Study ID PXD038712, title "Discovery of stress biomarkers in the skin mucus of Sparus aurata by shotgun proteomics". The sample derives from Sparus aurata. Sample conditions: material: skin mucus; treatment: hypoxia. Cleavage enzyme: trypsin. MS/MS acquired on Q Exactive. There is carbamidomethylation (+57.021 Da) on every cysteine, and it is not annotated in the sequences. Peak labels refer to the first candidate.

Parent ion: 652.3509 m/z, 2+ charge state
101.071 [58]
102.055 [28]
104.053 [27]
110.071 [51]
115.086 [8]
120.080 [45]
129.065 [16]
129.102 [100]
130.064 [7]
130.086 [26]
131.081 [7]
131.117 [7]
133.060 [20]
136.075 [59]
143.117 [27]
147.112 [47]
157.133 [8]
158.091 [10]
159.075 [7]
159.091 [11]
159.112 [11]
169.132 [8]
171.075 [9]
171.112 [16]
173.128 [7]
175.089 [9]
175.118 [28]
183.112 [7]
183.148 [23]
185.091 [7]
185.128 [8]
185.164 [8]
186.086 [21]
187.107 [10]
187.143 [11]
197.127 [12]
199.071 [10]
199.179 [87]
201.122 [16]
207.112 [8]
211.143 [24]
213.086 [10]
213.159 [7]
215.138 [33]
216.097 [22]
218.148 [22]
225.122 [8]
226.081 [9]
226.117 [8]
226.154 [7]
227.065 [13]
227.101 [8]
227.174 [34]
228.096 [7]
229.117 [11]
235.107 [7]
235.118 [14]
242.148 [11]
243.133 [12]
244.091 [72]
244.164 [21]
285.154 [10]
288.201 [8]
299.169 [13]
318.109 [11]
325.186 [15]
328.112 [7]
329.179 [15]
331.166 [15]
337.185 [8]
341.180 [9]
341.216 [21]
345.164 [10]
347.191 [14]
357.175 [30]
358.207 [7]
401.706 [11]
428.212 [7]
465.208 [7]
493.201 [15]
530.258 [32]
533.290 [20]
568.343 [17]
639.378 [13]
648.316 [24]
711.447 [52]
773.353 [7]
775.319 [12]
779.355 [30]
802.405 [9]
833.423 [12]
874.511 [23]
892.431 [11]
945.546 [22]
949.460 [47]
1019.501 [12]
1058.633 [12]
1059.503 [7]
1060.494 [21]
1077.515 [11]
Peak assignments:
m/z 101.071: immonium Q
m/z 102.055: immonium E
m/z 104.053: immonium M
m/z 129.102: y1-H2O
m/z 130.086: y1-NH3
m/z 147.112: y1
m/z 199.179: a2
m/z 201.122: y2-NH3
m/z 218.148: y2
m/z 227.174: b2
m/z 299.169: int LQG
m/z 329.179: y3-H2O
m/z 347.191: y3
m/z 530.258: y10-H2O++
m/z 533.290: y5
m/z 648.316: y6
m/z 779.355: y7
m/z 892.431: y8
m/z 949.460: y9
m/z 1059.503: y10-H2O
m/z 1060.494: y10-NH3
m/z 1077.515: y10
Rank 1: LLQGLMDSVEAK, 0.99
Modifications: none | Chemical formula: C56H98N14O19S | Precursor mass error: +1.5 ppm | Bond coverage: 9 of 11 | From protein: Ecm29 proteasome adaptor and scaffold (ECPAS, A0A671YEI5) | Location: 877-888 | Organism: Sparus aurata | Measured neutral mass: 1302.687 Da | Order not shown by the fragments: S8-V9